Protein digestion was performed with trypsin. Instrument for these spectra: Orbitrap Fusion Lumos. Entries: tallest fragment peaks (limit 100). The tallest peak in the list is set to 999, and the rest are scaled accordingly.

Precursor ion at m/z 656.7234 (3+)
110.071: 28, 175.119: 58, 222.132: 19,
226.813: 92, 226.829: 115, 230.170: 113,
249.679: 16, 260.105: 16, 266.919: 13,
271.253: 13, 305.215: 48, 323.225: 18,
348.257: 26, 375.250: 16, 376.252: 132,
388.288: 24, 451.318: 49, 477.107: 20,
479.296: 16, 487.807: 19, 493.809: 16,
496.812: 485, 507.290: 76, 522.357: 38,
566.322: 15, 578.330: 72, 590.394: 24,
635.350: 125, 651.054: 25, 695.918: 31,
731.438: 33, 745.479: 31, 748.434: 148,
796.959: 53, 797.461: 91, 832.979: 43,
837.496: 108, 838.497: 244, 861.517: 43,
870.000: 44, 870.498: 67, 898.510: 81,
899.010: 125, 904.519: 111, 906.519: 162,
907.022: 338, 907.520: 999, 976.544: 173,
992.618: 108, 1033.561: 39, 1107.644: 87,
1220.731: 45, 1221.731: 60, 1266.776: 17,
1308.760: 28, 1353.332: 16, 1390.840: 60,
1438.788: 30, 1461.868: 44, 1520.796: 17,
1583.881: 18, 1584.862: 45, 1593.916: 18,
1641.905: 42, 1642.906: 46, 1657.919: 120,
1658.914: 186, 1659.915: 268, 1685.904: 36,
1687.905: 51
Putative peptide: (+304.21)-AMAGLIDGISQK(+304.21)R (confident, 99%)
Modifications: a TMTpro tag on the N-terminus and a TMTpro tag on K12 | Molecular formula: C73[13C]14H152N20[15N]4O24S | Bonds covered: 9 of 12 | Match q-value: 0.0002 | Order taken from the database: I9-K12
Marked peaks: 175.119 is y1 | 260.105 is internal MAG | 305.215 is tag ion | 348.257 is a1 | 376.252 is b1 | 479.296 is a2 | 487.807 is y6-H2O++ | 496.812 is y6++ | 507.290 is b2 | 578.330 is b3 | 590.394 is y2-NH3 | 635.350 is b4 | 695.918 is y10++ | 731.438 is y11++ | 748.434 is b5 | 796.959 is y12++ | 797.461 is y12++ 13C | 861.517 is b6 | 976.544 is b7 | 992.618 is y6 | 1033.561 is b8 | 1107.644 is y7 | 1220.731 is y8 | 1221.731 is y8 13C | 1390.840 is y10 | 1461.868 is y11